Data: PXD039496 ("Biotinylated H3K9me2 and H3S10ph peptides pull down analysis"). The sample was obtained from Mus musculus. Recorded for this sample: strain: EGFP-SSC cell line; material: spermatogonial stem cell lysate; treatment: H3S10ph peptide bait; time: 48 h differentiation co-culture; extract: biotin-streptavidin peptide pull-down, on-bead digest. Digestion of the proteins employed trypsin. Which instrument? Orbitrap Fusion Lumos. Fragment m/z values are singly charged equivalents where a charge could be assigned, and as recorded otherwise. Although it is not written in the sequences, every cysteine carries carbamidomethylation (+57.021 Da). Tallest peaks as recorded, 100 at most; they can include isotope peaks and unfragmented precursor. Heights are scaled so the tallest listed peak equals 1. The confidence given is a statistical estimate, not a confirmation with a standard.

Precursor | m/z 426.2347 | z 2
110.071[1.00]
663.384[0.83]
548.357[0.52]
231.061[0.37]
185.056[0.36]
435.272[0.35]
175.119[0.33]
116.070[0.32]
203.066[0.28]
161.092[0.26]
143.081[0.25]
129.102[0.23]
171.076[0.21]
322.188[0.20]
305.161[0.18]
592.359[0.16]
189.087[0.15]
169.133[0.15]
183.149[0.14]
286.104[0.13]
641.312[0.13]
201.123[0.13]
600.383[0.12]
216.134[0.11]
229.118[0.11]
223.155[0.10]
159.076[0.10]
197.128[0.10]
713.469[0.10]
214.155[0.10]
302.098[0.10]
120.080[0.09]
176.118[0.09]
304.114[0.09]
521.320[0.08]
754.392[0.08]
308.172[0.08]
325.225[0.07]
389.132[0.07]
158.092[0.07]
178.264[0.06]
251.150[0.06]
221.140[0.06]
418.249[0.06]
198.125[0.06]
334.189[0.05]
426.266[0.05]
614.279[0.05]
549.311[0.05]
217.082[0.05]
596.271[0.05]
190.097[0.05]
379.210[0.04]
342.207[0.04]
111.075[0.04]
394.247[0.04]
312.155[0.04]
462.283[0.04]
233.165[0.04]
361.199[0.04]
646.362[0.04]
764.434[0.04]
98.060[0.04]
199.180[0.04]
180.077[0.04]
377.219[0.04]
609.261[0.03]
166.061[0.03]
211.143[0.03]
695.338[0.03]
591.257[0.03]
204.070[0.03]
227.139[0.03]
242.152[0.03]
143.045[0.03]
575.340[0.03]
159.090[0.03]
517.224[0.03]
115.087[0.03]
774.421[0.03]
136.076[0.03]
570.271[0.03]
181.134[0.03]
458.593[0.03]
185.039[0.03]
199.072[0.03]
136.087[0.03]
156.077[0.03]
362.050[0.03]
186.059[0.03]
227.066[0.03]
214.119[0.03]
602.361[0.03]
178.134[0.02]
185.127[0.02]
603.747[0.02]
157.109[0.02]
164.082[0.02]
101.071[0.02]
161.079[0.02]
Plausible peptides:
  STDLLFR - very strong, 99%
Modifications: none
Elemental formula: C38H62N10O12
Intensity explained: 34%
Bond coverage: 6 of 6
Species: Mus musculus
Residues whose order the peaks leave open: none
Peak annotations: 663.384 = y5, 548.357 = y4, 435.272 = y3, 175.119 = y1, 161.092 = a2, 171.076 = b2-H2O, 322.188 = y2, 305.161 = y2-NH3, 189.087 = b2, 286.104 = b3-H2O, 120.080 = imm F, 304.114 = b3, 158.092 = y1-NH3, 418.249 = y3-NH3, 646.362 = y5-NH3, 764.434 = y6, 157.109 = y1-H2O